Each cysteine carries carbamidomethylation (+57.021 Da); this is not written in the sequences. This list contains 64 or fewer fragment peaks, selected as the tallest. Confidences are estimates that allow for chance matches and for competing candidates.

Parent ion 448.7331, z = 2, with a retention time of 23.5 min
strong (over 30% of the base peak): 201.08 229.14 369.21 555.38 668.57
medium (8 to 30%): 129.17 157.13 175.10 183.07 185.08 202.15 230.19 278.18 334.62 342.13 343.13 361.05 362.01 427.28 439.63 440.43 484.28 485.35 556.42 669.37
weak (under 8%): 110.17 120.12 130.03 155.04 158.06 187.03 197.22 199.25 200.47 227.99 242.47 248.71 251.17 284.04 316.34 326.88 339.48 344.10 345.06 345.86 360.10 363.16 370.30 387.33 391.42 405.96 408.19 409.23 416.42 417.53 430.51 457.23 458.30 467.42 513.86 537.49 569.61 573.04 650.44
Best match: DLLADGHR [99%]
Formula: C37H61N13O13; Calculated monoisotopic mass: 895.4512 Da; Bonds covered: 5 of 7; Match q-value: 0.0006; Protein's organism: Methylorubrum extorquens; Precursor neutral mass: 895.452 Da; Order not fixed by the main ion series: D1-L2, G6-H7
Annotated peaks: 175.10 is y1; 369.21 is y3; 484.28 is y4; 555.38 is y5; 278.18 is y5++; 668.57 is y6; 334.62 is y6++; 229.14 is b2; 342.13 is b3; 157.13 is y1-H2O; 650.44 is y6-H2O; 201.08 is a2; 439.63 is precursor-H2O++; 110.17 is imm H; 370.30 is y3 iso1; 485.35 is y4 iso1; 556.42 is y5 iso1

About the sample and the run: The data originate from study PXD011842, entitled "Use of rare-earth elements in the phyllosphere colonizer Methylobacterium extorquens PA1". Taxon: Methylorubrum extorquens PA1. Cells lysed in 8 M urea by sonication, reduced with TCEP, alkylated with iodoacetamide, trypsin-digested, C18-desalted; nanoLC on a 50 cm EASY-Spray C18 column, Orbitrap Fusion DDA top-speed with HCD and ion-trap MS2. Sample details: strain: PA1; material: bacterial cells. Enzymatic digestion was performed using trypsin. Fragmentation by HCD; spectra measured on Orbitrap Fusion. Fragment masses are of low resolution, good to about 0.5 m/z.